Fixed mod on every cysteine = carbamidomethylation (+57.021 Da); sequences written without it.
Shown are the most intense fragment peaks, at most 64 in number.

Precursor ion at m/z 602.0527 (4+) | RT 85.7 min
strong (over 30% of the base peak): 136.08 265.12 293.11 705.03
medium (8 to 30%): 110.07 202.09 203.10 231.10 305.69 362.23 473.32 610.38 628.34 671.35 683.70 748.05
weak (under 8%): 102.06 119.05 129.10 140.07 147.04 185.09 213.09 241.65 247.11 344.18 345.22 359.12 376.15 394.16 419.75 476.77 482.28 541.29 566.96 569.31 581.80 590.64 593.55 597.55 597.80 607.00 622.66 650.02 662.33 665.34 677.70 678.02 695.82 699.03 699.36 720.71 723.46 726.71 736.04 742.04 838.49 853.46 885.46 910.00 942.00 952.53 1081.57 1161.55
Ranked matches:
#1 YETELAM(ox)RQSVENDIHGLRK	99%
PTMs: oxidation on M7 | Chemical formula: C101H165N31O35S | Mass error: +0.5 ppm | Intensity explained: 80% | Backbone bonds with an ion: 12 of 19 | Observed mass: 2404.182 Da | Residues whose order the peaks leave open: M7-V11, G17-K20
Identified fragments: Y immonium (136.08), a2 (265.12), y18³⁺ (705.03), b2 (293.11), y5²⁺ (305.69), y5 (610.38), y6²⁺ (362.23), y4 (473.32), internal-ET (231.10), y16³⁺ (628.34), internal-ET-CO (203.10), H immonium (110.07), y19³⁺ (748.05), y17³⁺ (671.35), y15³⁺ (590.64), E immonium (102.06), y8²⁺ (476.77), y6 (723.46), y16-CH4SO²⁺ (910.00), y9²⁺ (541.29), y16²⁺ (942.00), y15²⁺ (885.46), y8 (952.53), internal-ET-H2O (213.09), b3 (394.16), prec-NH3⁴⁺ (597.80), y9 (1081.57), y15-CH4SO²⁺ (853.46), y1-H2O (129.10), internal-TEL (344.18), prec-H2O⁴⁺ (597.55), y7 (838.49), internal-END (359.12), y14³⁺ (566.96), b10-CH4SO (1161.55), b3-H2O (376.15), y7²⁺ (419.75)

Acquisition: Species of origin: Homo sapiens. Sample conditions: method: Q Exactive, LC-MS/MS. The protease here was trypsin. Fragmentation | HCD.